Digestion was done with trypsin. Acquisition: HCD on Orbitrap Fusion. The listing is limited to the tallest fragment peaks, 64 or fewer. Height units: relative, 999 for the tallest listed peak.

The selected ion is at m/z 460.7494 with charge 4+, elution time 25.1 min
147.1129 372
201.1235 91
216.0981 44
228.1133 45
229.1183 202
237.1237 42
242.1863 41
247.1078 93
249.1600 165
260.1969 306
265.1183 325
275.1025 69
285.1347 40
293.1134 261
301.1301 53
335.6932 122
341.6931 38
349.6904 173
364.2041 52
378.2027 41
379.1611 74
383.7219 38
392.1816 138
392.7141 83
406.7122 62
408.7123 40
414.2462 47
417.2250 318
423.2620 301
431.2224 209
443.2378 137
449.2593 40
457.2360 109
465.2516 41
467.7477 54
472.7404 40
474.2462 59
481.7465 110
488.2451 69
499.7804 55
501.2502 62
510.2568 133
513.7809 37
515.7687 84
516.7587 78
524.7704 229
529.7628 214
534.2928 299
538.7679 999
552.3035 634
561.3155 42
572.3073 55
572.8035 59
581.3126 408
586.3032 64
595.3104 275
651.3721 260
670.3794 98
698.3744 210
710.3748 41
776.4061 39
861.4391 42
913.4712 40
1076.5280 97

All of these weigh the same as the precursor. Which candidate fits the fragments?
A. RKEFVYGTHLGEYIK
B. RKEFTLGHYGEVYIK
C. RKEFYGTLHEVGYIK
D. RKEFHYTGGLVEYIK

D, that is, RKEFHYTGGLVEYIK. Ion types: b and y; matched: 6 for A, 8 for B, 6 for C and 16 for D.

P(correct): 0.99
Ions assigned: y1 at 147.11, internal VE-28 at 201.12, internal TGG at 216.10, internal VE at 229.12, internal YT-28 at 237.12, y2-18 at 242.19, internal YT-18 at 247.11, y2 at 260.20, internal YT at 265.12, internal EY-18 at 275.10, internal FH at 285.13, internal EY at 293.11, internal HY at 301.13, b5^2 at 349.69, internal YTGG at 379.16, internal VEY at 392.18, b3 at 414.25, y3 at 423.26, b6^2 at 431.22, b7-18^2 at 472.74, b7^2 at 481.75, b8-18^2 at 501.25, b8^2 at 510.26, b9-18^2 at 529.76, y4-18 at 534.29, b9^2 at 538.77, y4 at 552.30, b4 at 561.32, b10-18^2 at 586.30, b10^2 at 595.31, y5 at 651.37, a5 at 670.38, b5 at 698.37, b6 at 861.44, b9 at 1076.53